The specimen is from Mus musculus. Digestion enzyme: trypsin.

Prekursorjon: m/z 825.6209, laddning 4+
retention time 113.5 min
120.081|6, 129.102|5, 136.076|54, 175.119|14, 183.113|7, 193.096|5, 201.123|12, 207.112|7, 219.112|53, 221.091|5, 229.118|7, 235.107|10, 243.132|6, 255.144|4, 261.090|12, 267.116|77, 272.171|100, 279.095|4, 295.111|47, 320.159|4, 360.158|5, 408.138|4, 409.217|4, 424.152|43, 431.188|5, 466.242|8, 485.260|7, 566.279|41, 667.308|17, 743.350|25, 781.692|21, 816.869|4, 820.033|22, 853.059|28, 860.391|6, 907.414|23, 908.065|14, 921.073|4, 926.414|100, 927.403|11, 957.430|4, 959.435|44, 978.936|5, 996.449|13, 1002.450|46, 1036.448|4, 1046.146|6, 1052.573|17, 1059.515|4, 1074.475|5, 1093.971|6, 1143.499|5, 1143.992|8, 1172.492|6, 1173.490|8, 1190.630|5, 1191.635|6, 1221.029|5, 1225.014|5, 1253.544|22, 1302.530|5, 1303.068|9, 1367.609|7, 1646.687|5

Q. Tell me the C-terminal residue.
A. Arginine, R.

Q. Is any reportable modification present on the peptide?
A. Nope.

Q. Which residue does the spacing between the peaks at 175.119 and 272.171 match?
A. Subtraction gives 97.052, which matches the residue mass of proline (P) (97.053).

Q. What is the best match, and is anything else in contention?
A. {"YMEVGYVDDTEFVRFDSDAENPRYEPR": "very strong, 99%"}

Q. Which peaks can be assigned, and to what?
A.
- y2, 272.171
- b15²⁺, 926.414
- a2, 267.116
- imm(Y), 136.076
- b2, 295.111
- y25³⁺, 1002.450
- y24³⁺, 959.435
- b3, 424.152
- y9²⁺, 566.279
- y21³⁺, 853.059
- y18³⁺, 743.350
- y22³⁺, 907.414
- y20³⁺, 820.033
- y19³⁺, 781.692
- y11²⁺, 667.308
- y1, 175.119
- int(ME), 261.090
- int(EV-CO), 201.123
- y7²⁺, 466.242
- int(EV), 229.118
- y26³⁺, 1046.146
- imm(F), 120.081
- b11, 1302.530
- int(GY-CO), 193.096
- int(GY), 221.091
- int(MEV), 360.158
- y20-NH3²⁺, 1221.029
- int(VGY), 320.159
- y2-NH3, 255.144
- y6²⁺, 409.217